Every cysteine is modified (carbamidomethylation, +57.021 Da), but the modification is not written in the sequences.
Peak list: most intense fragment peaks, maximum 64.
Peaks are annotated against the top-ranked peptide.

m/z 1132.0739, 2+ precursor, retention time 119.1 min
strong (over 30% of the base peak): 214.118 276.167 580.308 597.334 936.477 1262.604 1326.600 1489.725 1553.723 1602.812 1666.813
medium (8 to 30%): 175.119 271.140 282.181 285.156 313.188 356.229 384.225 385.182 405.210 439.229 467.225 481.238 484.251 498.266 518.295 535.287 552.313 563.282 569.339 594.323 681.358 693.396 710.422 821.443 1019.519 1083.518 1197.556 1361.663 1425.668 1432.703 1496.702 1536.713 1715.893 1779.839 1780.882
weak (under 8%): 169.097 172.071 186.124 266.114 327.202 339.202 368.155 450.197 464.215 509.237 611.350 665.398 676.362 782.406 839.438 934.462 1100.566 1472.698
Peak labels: 175.119 -> y1 +R, 276.167 -> y2 +T, 405.210 -> y3 +E, 518.295 -> y4 +L, 681.358 -> y5 +Y, 782.406 -> y6 +T, 936.477 -> y8 +PG, 1083.518 -> y9 +M(+15.99), 1197.556 -> y10 +N, 1326.600 -> y11 +E, 1425.668 -> y12 +V, 1496.702 -> y13 +A, 1553.723 -> y14 +G, 1666.813 -> y15 +I, 214.118 -> b2 +VN, 313.188 -> b3 +V, 484.251 -> b5 +GN, 597.334 -> b6 +I, 710.422 -> b7 +I, 1019.519 -> y9-CH4SO, 1262.604 -> y11-CH4SO, 1361.663 -> y12-CH4SO, 1432.703 -> y13-CH4SO, 1489.725 -> y14-CH4SO, 1536.713 -> y14-NH3, 1602.812 -> y15-CH4SO, 1715.893 -> y16-CH4SO, 467.225 -> b5-NH3, 580.308 -> b6-NH3, 693.396 -> b7-NH3, 186.124 -> a2, 569.339 -> a6, 172.071 -> int GN, 271.140 -> int NVG, 285.156 -> int GNI, 384.225 -> int VGNI, 385.182 -> int NVGN
Matches:
1) VNVGNIIGAVENM(+15.99)PGTYLETR (confidence 99%)
Mods: oxidation on M13; Elemental formula: C97H159N27O33S; Explained intensity: 80%; Cleavages seen: 17 of 20; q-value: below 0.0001; Organism: Ruegeria pomeroyi; Order not shown by the fragments: V1-N2, G4-N5, P14-G15

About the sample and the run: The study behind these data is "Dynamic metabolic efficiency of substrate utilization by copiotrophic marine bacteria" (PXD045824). Organisms in this study: Alteromonas macleodii and Ruegeria pomeroyi DSS-3. Conditions of this sample: strain: DSS-3; material: cells; medium: acetate. The peptides result from digestion with trypsin. The instrument in this experiment was Orbitrap Fusion.